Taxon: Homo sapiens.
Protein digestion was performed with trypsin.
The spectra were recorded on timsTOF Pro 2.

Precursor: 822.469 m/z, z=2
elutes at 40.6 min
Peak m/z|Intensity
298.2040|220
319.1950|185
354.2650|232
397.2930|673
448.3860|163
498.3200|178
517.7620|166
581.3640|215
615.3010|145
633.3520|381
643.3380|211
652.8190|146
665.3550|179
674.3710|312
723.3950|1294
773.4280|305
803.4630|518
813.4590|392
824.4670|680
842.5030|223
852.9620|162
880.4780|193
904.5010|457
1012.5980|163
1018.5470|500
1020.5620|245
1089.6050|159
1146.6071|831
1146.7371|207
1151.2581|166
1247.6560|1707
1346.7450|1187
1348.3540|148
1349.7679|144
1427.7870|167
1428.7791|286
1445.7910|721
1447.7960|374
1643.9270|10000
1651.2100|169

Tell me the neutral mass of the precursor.
The m/z less the proton mass (1.00728), all multiplied by 2, is 1642.923 Da.

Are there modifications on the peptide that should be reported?
No reportable modification.

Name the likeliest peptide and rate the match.
VVVVTGANTGIGKETAK [confident]

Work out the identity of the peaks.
[(319.1950, "y(3)"), (498.3200, "b(5)"), (633.3520, "y(6)"), (665.3550, "y(14)-17^2"), (723.3950, "y(15)^2"), (803.4630, "y(8)"), (813.4590, "p-18^2"), (824.4670, "b(9)-17"), (880.4780, "b(10)-18"), (904.5010, "y(9)"), (1018.5470, "y(10)"), (1089.6050, "y(11)"), (1146.6071, "y(12)"), (1247.6560, "y(13)"), (1346.7450, "y(14)"), (1427.7870, "y(15)-18"), (1428.7791, "y(15)-17"), (1445.7910, "y(15)"), (1643.9270, "p")]